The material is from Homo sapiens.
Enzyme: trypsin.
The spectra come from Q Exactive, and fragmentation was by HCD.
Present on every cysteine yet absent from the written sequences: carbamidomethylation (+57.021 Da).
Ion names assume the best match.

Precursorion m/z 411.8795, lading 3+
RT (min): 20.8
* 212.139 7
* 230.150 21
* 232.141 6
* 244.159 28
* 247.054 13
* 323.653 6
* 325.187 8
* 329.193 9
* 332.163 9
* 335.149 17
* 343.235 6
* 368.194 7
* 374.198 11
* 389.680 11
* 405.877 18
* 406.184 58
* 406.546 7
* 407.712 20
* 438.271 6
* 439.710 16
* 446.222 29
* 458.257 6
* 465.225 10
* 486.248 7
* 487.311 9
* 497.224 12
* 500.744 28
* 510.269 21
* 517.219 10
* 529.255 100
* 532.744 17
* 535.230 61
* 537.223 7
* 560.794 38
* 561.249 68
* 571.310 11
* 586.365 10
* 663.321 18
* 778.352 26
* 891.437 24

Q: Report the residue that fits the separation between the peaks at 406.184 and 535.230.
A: The gap amounts to 129.046; the matching residue is glutamate (E) at residue mass 129.043.

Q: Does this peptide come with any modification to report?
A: Yes (acetylation on the N-terminus).

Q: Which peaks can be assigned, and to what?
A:
y2	335.149
y3	406.184
y4	535.230
y5	663.321
y5^2	332.163
y6	778.352
y6^2	389.680
y7	891.437
y7^2	446.222
y8^2	510.269
y9^2	560.794
y9^3	374.198
b5	571.310
y4-18	517.219
y5-17^2	323.653
b3-18	325.187
b4-18	438.271
p-18^3	405.877
int. TK-18	212.139
int. TK	230.150
int. TKI	343.235

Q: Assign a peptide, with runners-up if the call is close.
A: [+42.0106]-ATKIDKEACR
Reliability: 0.99